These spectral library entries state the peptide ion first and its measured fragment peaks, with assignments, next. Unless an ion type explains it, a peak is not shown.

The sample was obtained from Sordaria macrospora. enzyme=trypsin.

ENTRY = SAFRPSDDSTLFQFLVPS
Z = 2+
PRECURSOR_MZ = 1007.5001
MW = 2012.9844
203.10, 100.0 <y2>
233.16, 6.5 <internal-LF-28>
261.16, 10.9 <internal-LF>
276.13, 37.3 <internal-FQ>
302.17, 6.9 <y3>
389.22, 10.0 <internal-LFQ>
462.25, 11.6 <b4>
662.81, 10.7 <b12^2>
726.84, 10.5 <b13^2>
761.36, 8.8 <b7>
800.38, 10.7 <b14^2>
876.38, 17.0 <b8>
1046.45, 23.5 <b10-18>
1064.46, 28.1 <b10>
1159.53, 21.4 <b11-18>
1177.55, 78.3 <b11>
1306.61, 8.6 <b12-18>
1324.61, 25.1 <b12>
1452.68, 18.4 <b13>
1453.68, 18.5 <b13 iso1>
1582.72, 11.7 <b14-17>
Confidence in the match: secure, 99%

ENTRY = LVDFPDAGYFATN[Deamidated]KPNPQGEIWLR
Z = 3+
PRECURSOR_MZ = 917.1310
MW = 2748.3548
213.09, 11.5 <internal-PD>
213.16, 38.0 <b2>
284.12, 12.7 <internal-PDA>
328.19, 79.6 <b3>
429.21, 16.1 <internal-EIW>
773.43, 8.9 <y6>
998.54, 21.9 <y8>
1032.03, 9.4 <y18^2>
1138.57, 97.5 <b21^2>
1209.63, 100.0 <y10>
1269.12, 11.7 <y22^2>
1452.78, 7.5 <y12>
1553.81, 24.3 <y13>
1624.86, 13.0 <y14>
1771.90, 8.0 <y15>
1992.01, 49.1 <y17>
2178.07, 34.3 <y19>
Confidence in the match: probable, 90%

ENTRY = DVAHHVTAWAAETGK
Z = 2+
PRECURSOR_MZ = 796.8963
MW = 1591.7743
110.07, 86.5 <imm H>
129.10, 50.5 <y1-18>
147.11, 40.5 <y1>
159.09, 12.3 <imm W>
187.11, 14.1 <a2>
204.13, 56.5 <y2>
305.18, 91.0 <y3>
395.20, 49.3 <a4>
416.21, 14.3 <b8^2>
423.20, 94.0 <b4>
434.23, 19.5 <y4>
505.27, 60.1 <y5>
532.26, 50.2 <a5>
560.26, 86.5 <b5>
576.30, 22.2 <y6>
659.33, 48.2 <b6>
762.38, 25.8 <y7>
788.40, 14.3 <parent-17^2>
831.41, 13.0 <b8>
934.46, 100.0 <y9>
1033.52, 45.2 <y10>
1088.52, 13.8 <b10>
1170.58, 65.1 <y11>
Confidence in the match: secure, 99%

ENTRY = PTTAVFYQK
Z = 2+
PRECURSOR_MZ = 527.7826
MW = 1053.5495
84.04, 11.6 <imm Q-17>
84.08, 14.1 <imm K-17>
101.07, 15.0 <imm Q>
120.08, 10.3 <imm F>
129.10, 21.6 <y1-18>
130.09, 13.8 <y1-17>
136.08, 21.1 <imm Y>
147.11, 23.3 <y1>
171.11, 100.0 <a2>
173.09, 7.5 <internal-TA>
181.10, 39.4 <b2-18>
199.11, 56.5 <b2>
257.16, 14.9 <y2-18>
258.14, 19.3 <y2-17>
272.16, 14.8 <a3>
275.17, 24.5 <y2>
282.14, 36.9 <b3-18>
292.13, 14.8 <internal-YQ>
300.15, 10.3 <b3>
311.14, 5.0 <internal-FY>
353.18, 11.5 <b4-18>
371.19, 21.5 <b4>
438.23, 43.8 <y3>
439.20, 9.2 <internal-FYQ>
470.26, 12.0 <b5>
585.30, 55.3 <y4>
617.33, 8.6 <b6>
684.37, 40.1 <y5>
755.41, 40.4 <y6>
856.45, 93.3 <y7>
939.49, 4.4 <y8-18>
957.50, 53.0 <y8>
Confidence in the match: secure, 99%